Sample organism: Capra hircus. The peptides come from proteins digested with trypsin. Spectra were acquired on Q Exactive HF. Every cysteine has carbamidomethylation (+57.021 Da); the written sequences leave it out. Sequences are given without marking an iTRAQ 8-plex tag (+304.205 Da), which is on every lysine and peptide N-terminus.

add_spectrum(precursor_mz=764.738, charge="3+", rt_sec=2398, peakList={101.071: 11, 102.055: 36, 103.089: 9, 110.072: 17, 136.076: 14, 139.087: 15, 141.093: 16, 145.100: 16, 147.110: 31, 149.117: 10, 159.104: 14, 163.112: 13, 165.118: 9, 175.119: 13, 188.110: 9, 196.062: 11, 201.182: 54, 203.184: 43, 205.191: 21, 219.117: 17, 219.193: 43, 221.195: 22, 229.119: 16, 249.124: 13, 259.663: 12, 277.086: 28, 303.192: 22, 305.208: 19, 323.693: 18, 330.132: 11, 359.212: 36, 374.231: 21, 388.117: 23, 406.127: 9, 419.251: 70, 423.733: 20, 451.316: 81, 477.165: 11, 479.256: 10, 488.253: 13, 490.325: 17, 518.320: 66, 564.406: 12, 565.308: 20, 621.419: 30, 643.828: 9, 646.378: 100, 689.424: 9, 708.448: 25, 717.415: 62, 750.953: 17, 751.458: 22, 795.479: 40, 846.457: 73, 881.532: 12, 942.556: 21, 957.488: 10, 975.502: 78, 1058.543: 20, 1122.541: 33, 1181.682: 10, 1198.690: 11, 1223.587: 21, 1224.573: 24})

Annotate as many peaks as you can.
451.316	y1
564.406	y2
621.419	y3
708.448	y4
795.479	y5
942.556	y6
419.251	b1
518.320	b2
646.378	b3
717.415	b4
846.457	b5
975.502	b6
1122.541	b7
957.488	b6-H2O
490.325	a2
689.424	a4
229.119	internal VE
277.086	internal EM(+15.99)
388.117	internal EEM(+15.99)-H2O
406.127	internal EEM(+15.99)
477.165	internal AEEM(+15.99)
101.071	immonium Q
102.055	immonium E
305.208	intact tag

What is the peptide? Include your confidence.
NVQAEEM(+15.99)VEFSSGLK
Probability correct: 0.99

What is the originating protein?
ATP synthase subunit alpha (ATP5F1A, A0A452EN82), residues 89 to 103; number of other genes with the same peptide: 2.

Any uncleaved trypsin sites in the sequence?
Count: 0.